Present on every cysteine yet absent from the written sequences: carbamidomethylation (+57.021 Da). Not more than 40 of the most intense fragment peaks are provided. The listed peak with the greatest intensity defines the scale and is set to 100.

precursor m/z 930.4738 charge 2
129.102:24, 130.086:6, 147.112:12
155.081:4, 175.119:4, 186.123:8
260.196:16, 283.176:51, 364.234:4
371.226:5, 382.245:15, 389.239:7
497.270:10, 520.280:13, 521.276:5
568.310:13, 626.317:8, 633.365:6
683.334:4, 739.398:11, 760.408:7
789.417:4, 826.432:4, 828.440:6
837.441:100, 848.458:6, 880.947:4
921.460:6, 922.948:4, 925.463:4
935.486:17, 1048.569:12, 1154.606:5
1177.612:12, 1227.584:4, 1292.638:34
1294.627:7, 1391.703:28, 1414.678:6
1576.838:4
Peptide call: GEPGKVDELSSQIMELK - 0.99
Modified residues: none; Elemental formula: C79H134N20O29S; Monoisotopic mass: 1858.9346 Da; Error: -0.9 ppm; Matched intensity: 88%; Backbone bonds with an ion: 13 of 16; Observed mass: 1858.933 Da
Identified fragments:
y1-H2O+: 129.102
y1-NH3+: 130.086
y1+: 147.112
int PG: 155.081
int GK: 186.123
y2+: 260.196
int PGK: 283.176
y3-H2O+: 371.226
int PGKV: 382.245
y3+: 389.239
int PGKVD: 497.270
y4+: 520.280
b6+: 568.310
int PGKVDE: 626.317
y5+: 633.365
b7+: 683.334
y13++: 760.408
y15-H2O++: 828.440
y15++: 837.441
y7+: 848.458
p-H2O++: 921.460
b9+: 925.463
y8+: 935.486
y9+: 1048.569
y10+: 1177.612
b12+: 1227.584
y11+: 1292.638
y12+: 1391.703

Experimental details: Taxon: Nasonia vitripennis. Cleavage enzyme: trypsin. Note that the instrument was Q Exactive HF.